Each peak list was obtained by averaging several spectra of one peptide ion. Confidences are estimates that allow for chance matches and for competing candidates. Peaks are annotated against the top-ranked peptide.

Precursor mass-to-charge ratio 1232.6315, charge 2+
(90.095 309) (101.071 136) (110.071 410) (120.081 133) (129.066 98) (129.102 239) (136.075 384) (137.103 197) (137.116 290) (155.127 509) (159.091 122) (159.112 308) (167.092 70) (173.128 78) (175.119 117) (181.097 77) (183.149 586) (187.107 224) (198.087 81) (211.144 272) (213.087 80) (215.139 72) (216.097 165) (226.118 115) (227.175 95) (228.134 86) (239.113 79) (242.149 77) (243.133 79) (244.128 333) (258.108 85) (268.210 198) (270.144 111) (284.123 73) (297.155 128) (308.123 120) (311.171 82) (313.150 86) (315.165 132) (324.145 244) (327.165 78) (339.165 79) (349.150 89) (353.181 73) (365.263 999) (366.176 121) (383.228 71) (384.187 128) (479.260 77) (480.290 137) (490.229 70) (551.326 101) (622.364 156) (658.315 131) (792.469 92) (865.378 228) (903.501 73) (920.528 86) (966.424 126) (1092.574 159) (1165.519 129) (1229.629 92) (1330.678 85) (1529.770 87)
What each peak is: y1 +K[Label:13C(6)15N(2)] (155.13) | y2 +I (268.21) | y3 +P (365.26) | y4 +D (480.29) | y5 +A (551.33) | y6 +A (622.36) | y8 +GL (792.47) | y9 +Q (920.53) | y11 +GD (1092.57) | y12 +H (1229.63) | y13 +T (1330.68) | y15 +AQ (1529.77) | b2 +SV (187.11) | b3 +G (244.13) | b4 +A (315.17) | y1-H2O (137.12) | b3-H2O (226.12) | b4-H2O (297.16) | b5-H2O (384.19) | a2 (159.11) | int(GA) (129.07) | int(PI-CO) (183.15) | int(GAS-H2O) (198.09) | int(PI) (211.14) | int(DP) (213.09) | int(GAS) (216.10) | int(VGA) (228.13) | int(TH) (239.11) | int(GLA) (242.15) | int(AAD) (258.11) | int(ADP) (284.12) | int(SGY) (308.12) | Imm-Q (101.07) | Imm-H (110.07) | Imm-Y (136.08)
Leading candidate: SVGASLSGYIAQTHGDQGLAADPIK[Label:13C(6)15N(2)] (almost certain, 99%)
Modifications: a heavy SILAC label on K25 | Explained intensity: 67% | From protein: Glutamate synthase [NADPH] large chain (gltB, P09831) | Protein's organism: Escherichia coli

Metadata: The material is from Escherichia coli. Fragment ions were generated by HCD.